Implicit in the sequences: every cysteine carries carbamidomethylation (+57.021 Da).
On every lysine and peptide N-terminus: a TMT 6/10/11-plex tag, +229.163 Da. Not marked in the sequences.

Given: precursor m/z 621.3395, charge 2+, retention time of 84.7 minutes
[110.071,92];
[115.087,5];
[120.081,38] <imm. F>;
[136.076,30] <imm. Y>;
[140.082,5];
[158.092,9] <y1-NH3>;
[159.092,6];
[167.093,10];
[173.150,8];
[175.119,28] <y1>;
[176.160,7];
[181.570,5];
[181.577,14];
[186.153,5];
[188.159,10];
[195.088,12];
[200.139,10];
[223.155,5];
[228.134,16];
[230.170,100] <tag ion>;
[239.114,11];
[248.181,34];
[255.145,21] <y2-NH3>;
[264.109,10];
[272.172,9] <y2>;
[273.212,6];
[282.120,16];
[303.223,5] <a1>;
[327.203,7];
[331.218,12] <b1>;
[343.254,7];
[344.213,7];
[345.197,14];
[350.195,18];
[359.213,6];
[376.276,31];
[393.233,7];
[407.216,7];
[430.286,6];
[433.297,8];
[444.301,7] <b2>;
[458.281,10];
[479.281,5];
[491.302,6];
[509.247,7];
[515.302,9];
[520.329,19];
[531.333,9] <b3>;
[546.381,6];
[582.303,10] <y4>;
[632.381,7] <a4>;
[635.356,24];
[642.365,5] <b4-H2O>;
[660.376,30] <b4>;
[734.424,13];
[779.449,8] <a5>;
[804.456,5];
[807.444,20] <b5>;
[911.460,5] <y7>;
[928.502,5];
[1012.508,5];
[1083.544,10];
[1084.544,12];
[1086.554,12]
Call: TLSEFYPR (confidence 0.99)
Mods: only the fixed ones; Molecular formula: C55[13C]4H89N12[15N]O16; Error: -0.8 ppm; Intensity explained: 39%; Backbone bonds with an ion: 7 of 7; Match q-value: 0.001; Protein: V-type proton ATPase subunit B, brain isoform (Atp6v1b2, P62814); Location: 499-506; Termini: one end was not made by the enzyme; Residues the ladder does not order: none

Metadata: The biological source of the sample is Mus musculus. The sample: strain: C57BL/6J background; material: hippocampus; time: postnatal day 20; extract: total proteome (phospho-enrichment flow-through), high-pH reversed-phase fraction; tmt mix: 5 control and 5 Ndr1/2 double knockout hippocampi; fraction: high-pH fraction 4. Enzyme used for proteolysis: trypsin. The spectra come from Orbitrap Eclipse, and fragmentation was by HCD.